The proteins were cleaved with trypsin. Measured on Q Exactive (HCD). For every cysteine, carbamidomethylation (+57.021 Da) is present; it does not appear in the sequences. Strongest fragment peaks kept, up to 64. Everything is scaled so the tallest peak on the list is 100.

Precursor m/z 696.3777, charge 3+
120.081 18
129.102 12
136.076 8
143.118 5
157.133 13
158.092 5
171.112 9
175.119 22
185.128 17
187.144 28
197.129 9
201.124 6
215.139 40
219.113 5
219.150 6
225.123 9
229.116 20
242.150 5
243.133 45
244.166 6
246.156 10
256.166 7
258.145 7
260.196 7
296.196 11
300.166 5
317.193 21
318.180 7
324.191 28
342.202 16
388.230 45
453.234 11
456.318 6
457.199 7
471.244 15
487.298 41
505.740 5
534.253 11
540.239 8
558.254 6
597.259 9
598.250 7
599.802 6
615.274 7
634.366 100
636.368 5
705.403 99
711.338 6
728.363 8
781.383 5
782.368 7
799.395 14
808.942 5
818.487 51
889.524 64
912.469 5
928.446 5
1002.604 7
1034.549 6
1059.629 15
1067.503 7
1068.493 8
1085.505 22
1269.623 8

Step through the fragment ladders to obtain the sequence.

The precursor m/z of 696.3777 at charge 3+ translates to a neutral mass of 2086.111 Da.

The y series goes from the C-terminus, and its starting value is water plus a proton (19.018):
y1 175.119: +156.101 = R
y2 246.156: +71.037 = A
y3 317.193: +71.037 = A
y4 388.230: +71.037 = A
y5 487.298: +99.068 = V
y6 634.366: +147.068 = F
y7 705.403: +71.037 = A
y8 818.487: +113.084 = L/I
y9 889.524: +71.037 = A
y10 1002.604: +113.080 = L/I
y11 1059.629: +57.025 = G
Step from the final y ion to the whole peptide (MH+): 1027.49 = a gap, not read here

b-ion ladder, read starting at the N-terminus, from a single proton (1.007):
b2 243.133: +242.126 = a gap (could be E + L/I, or K + N, in either order)
b3 342.202: +99.069 = V
b4 471.244: +129.042 = E
b? 1085.505: +614.261 = a gap, not read here
b? 1269.623: +184.118 = a gap (could be A + L/I, in either order)

Joining the ladders at b 471.244 and y 1059.629: 557.25 = a gap, not read here

Putting the steps together: (242.126 Da)VE(557.25 Da)GLALAFVAAAR. This is not a full sequence. Leu and Ile weigh the same, so both are written L.

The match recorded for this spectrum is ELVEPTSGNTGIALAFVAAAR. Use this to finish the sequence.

EL accounts for the 242.126 gap (calc. 242.127).
PTSGNT accounts for the 557.25 gap (calc. 557.245).
Total: 2086.106 Da calculated, 2086.111 Da from the precursor.

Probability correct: 99%
Annotation: {"175.12": "y1", "246.16": "y2", "317.19": "y3", "388.23": "y4", "487.30": "y5", "634.37": "y6", "705.40": "y7", "818.49": "y8", "889.52": "y9", "1002.60": "y10", "1059.63": "y11", "808.94": "y17++", "243.13": "b2", "342.20": "b3", "471.24": "b4", "1085.51": "b11", "1269.62": "b13", "158.09": "y1-NH3", "300.17": "y3-NH3", "225.12": "b2-H2O", "324.19": "b3-H2O", "453.23": "b4-H2O", "1067.50": "b11-H2O", "215.14": "a2", "143.12": "internal GI-CO", "157.13": "internal IA-CO", "171.11": "internal GI", "185.13": "internal IA", "201.12": "internal VE-CO", "219.11": "internal AF", "229.12": "internal VE", "242.15": "internal GIA", "256.17": "internal ALA", "318.18": "internal AFV", "558.25": "internal PTSGNT", "120.08": "F immonium"}